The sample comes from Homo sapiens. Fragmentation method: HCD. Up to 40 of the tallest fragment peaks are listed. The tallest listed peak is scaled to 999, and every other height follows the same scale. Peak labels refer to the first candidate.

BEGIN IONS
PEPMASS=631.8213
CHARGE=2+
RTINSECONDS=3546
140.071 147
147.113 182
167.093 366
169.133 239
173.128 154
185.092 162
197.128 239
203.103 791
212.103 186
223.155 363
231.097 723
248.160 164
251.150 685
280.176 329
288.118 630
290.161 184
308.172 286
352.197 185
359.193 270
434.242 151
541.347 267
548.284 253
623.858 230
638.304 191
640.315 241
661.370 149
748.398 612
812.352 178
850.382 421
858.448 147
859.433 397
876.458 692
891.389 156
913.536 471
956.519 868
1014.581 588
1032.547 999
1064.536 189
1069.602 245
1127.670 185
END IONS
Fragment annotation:
y1 +K	147.113
y2 +T	248.160
y3 +W	434.242
y4 +N	548.284
y5 +L	661.370
y6 +S	748.398
y7 +Q	876.458
y9 +GV	1032.547
b2 +TE	231.097
b3 +G	288.118
y7-H2O	858.448
y7-NH3	859.433
a2	203.103
Candidates:
  TEGVQSLNWTK (confidence 99%)
Monoisotopic mass: 1261.6303 Da
Mass error: -1.8 ppm
Explained intensity: 42%
Protein match: FACT complex subunit SPT16 (SUPT16H, Q9Y5B9)
Position in protein: 894-904
Observed mass: 1261.628 Da